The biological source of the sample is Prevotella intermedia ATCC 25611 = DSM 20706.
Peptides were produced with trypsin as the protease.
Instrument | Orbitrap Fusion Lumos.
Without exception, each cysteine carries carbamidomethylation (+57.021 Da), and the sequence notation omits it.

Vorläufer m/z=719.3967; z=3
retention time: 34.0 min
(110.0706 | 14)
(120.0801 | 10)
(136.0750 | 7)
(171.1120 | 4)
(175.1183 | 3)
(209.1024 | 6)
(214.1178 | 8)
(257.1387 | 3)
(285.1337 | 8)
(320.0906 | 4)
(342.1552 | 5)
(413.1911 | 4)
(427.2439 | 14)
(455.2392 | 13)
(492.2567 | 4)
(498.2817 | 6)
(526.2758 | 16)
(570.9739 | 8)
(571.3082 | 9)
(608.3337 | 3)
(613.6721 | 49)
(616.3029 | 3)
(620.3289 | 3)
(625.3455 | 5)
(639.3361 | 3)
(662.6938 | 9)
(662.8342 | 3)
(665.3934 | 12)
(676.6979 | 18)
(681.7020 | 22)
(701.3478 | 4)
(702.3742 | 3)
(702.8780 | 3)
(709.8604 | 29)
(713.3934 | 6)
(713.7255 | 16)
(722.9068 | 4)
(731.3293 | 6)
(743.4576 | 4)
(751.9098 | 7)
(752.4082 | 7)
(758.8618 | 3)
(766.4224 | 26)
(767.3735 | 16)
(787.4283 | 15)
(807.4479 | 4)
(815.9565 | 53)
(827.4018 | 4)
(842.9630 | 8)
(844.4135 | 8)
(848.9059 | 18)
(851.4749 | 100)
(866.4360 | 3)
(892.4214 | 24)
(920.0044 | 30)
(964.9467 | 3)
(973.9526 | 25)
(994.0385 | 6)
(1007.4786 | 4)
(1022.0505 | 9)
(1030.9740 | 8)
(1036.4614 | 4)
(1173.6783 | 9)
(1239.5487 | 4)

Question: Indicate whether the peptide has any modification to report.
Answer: No modifications to list.

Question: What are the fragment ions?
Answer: 110.0706 -> immonium H, 120.0801 -> immonium F, 136.0750 -> immonium Y, 171.1120 -> b2, 209.1024 -> int(HA), 257.1387 -> int(FH-CO), 285.1337 -> int(FH), 342.1552 -> int(GFH), 413.1911 -> int(GFHA), 427.2439 -> a4, 455.2392 -> b4, 492.2567 -> b9^2, 498.2817 -> a5, 526.2758 -> b5, 613.6721 -> y16^3, 625.3455 -> b6, 662.6938 -> y17^3, 665.3934 -> y11^2, 681.7020 -> y18^3, 713.3934 -> precursor-H2O^3, 713.7255 -> precursor-NH3^3, 722.9068 -> y12^2, 743.4576 -> y6, 766.4224 -> y13^2, 807.4479 -> y14-NH3^2, 815.9565 -> y14^2, 827.4018 -> b8, 842.9630 -> y15-NH3^2, 851.4749 -> y15^2, 920.0044 -> y16^2, 1022.0505 -> y18^2, 1173.6783 -> y10

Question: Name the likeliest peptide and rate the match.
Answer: {"IGFHAVSDRPGYIIMRPVK": "99%"}